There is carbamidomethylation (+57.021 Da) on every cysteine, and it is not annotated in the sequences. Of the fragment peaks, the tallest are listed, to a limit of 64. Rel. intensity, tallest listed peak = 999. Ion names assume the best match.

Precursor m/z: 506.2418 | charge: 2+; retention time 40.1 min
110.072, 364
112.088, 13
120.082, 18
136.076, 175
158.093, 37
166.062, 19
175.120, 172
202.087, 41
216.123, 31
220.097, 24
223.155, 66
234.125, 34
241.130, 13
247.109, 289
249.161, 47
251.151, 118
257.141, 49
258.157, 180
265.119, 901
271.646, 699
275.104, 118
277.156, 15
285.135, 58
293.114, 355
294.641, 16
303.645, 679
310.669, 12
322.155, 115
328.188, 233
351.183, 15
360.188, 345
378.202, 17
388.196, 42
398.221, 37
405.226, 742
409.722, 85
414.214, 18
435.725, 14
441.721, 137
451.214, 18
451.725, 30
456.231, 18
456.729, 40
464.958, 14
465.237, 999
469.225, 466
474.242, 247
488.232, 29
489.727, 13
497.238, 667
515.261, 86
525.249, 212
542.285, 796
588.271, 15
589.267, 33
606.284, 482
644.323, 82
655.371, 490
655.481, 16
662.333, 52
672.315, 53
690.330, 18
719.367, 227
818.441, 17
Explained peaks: 175.120 [y1]; 322.155 [y2]; 469.225 [y3]; 606.284 [y4]; 303.645 [y4++]; 719.367 [y5]; 360.188 [y5++]; 441.721 [y6++]; 293.114 [b2]; 690.330 [b5]; 158.093 [y1-NH3]; 258.157 [y2-CH4SO]; 405.226 [y3-CH4SO]; 451.214 [y3-H2O]; 542.285 [y4-CH4SO]; 588.271 [y4-H2O]; 271.646 [y4-CH4SO++]; 655.371 [y5-CH4SO]; 328.188 [y5-CH4SO++]; 409.722 [y6-CH4SO++]; 275.104 [b2-H2O]; 525.249 [b4-H2O]; 672.315 [b5-H2O]; 265.119 [a2]; 378.202 [a3]; 662.333 [a5]; 474.242 [precursor-CH4SO++]; 497.238 [precursor-H2O++]; 223.155 [internal-LH-CO]; 249.161 [internal-YL-CO]; 251.151 [internal-LH]; 257.141 [internal-HF-CO]; 277.156 [internal-YL]; 285.135 [internal-HF]; 398.221 [internal-LHF]; 414.214 [internal-YLH]; 110.072 [imm H]; 112.088 [imm R-NH3]; 120.082 [imm F]; 136.076 [imm Y]
Possible sequences: {"EYLHFM[+15.9949]R": "confident, 99%"}
Mods: oxidation on M6
Chemical formula: C46H66N12O12S
Calculated mass: 1010.4644 Da
Mass error: +4.6 ppm
Bond coverage: 6 of 6
Residues whose order the peaks leave open: none

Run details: Species: Homo sapiens. How were the ions fragmented? By HCD.